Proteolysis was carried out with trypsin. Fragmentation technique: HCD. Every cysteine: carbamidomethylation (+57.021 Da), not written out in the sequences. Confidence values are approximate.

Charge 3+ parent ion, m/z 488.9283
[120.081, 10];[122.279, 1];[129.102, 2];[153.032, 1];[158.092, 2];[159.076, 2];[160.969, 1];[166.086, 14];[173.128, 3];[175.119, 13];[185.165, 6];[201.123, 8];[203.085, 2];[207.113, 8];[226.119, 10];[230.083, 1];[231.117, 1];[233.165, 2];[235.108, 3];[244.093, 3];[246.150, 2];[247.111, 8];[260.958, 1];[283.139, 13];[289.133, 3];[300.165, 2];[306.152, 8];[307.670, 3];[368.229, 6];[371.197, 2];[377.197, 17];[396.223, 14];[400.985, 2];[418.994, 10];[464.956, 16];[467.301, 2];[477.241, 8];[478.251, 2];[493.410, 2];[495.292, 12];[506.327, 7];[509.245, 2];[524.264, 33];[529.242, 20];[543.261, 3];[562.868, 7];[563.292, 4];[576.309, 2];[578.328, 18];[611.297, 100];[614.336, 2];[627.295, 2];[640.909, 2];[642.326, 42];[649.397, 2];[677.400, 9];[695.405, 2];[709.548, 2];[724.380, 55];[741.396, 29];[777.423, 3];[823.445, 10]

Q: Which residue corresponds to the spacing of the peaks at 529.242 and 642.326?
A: Taking the difference yields 113.084, in agreement with leucine or isoleucine (L/I), residue mass 113.084.

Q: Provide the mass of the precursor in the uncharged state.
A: Evaluating 3 × (m/z − 1.00728) gives 1463.763 Da.

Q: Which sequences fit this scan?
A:
#1 VM[+15.9949]PQGLVISFAMR 0.99

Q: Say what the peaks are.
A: 175.119: y1 +R | 377.197: y3 +AM | 524.264: y4 +F | 611.297: y5 +S | 306.152: y5++ | 724.380: y6 +I | 823.445: y7 +V | 247.111: b2 +VM[+15.9949] | 529.242: b5 +PQG | 642.326: b6 +L | 741.396: b7 +V | 158.092: y1-NH3 | 289.133: y2-NH3 | 578.328: b6-CH4SO | 677.400: b7-CH4SO | 614.336: a6 | 173.128: int(IS-CO) | 201.123: int(IS) | 203.085: int(AM) | 207.113: int(SF-CO) | 226.119: int(PQ) | 235.108: int(SF) | 283.139: int(PQG) | 396.223: int(PQGL) | 495.292: int(PQGLV) | 120.081: immonium F

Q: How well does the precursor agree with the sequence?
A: Theoretical m/z = 488.9282, thus error = +0.1 ppm.

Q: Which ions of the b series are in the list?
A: b2, b5, b6 and b7.